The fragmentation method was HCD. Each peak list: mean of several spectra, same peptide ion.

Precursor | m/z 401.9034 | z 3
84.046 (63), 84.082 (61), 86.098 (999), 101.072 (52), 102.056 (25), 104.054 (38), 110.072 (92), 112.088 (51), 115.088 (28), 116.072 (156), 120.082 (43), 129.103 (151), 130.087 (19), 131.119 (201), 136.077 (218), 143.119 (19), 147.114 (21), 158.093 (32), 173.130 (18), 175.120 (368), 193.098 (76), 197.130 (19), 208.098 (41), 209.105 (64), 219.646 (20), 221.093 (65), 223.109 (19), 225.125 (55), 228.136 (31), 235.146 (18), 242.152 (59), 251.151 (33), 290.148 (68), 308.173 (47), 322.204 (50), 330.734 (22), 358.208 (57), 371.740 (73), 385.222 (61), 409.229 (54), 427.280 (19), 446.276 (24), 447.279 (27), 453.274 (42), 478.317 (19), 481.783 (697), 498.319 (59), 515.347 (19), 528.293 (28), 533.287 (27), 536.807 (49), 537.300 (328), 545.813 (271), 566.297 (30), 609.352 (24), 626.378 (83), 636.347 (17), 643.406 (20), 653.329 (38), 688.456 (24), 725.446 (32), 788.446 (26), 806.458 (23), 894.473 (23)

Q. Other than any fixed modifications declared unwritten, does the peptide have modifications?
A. No modifications to list.

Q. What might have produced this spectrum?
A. LQGYVQALRR [0.99]

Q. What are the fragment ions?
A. immonium L/I at 86.098; y8^2 at 481.783; y1 at 175.120; y9-NH3^2 at 537.300; y9^2 at 545.813; immonium Y at 136.077; y5-NH3 at 626.378; int GY-CO at 193.098; y6^2 at 371.740; int GY at 221.093; immonium Q-NH3 at 84.046; b2 at 242.152; y4-NH3 at 498.319; b2-NH3 at 225.125; immonium Q at 101.072; immonium R-NH3 at 112.088; y5^2 at 322.204; y7^2 at 453.274; y1-NH3 at 158.093; y6-NH3 at 725.446; int VQ at 228.136; y5 at 643.406; y3-NH3 at 427.280; y4 at 515.347

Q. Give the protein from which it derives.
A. HTH-type transcriptional repressor CytR (cytR, P0ACN7), residues 203 to 212.